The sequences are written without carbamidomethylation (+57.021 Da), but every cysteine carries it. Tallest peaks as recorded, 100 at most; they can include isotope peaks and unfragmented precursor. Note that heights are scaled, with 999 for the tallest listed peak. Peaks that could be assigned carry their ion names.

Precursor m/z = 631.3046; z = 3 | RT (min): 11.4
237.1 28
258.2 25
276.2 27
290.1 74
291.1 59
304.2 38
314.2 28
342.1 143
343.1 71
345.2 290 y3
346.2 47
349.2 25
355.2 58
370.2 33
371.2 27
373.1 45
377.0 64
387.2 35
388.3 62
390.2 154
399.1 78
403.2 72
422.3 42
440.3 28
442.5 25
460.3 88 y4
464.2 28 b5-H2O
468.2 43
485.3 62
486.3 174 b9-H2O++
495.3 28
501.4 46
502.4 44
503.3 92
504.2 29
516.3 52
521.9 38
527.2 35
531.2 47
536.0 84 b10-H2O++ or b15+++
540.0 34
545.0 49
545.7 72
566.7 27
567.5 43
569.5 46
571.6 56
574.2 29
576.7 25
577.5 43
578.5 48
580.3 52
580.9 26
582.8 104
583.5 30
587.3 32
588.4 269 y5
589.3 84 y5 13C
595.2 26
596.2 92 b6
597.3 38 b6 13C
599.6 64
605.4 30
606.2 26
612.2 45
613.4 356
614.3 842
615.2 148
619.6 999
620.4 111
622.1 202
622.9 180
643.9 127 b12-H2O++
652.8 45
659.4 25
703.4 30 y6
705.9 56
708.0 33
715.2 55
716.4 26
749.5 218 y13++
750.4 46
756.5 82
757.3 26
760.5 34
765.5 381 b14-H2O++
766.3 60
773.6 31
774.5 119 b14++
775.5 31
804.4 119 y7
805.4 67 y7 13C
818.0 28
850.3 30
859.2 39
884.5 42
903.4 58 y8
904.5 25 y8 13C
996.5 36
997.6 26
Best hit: EGAHSNHQQVTDKN(+0.98)GIR
Confidence: 98%
Not ruled out: -
PTMs: deamidation on N14
Elemental formula: C76H122N28O29
Precursor mass error: -0.7 ppm
Matched intensity: 27%
Backbone bonds with an ion: 8 of 16
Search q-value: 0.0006
Protein: Filensin (Bfsp1, Q02435)
Order not fixed by the main ion series: E1-H4, S5-N6, H7-Q9, G15-R17

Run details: The sample was sourced from Rattus norvegicus. Sample details: strain: Brown Norway; material: retina. Digest: trypsin. Analysis was carried out on LTQ Orbitrap Velos. Fragment m/z values are accurate only to about 0.5.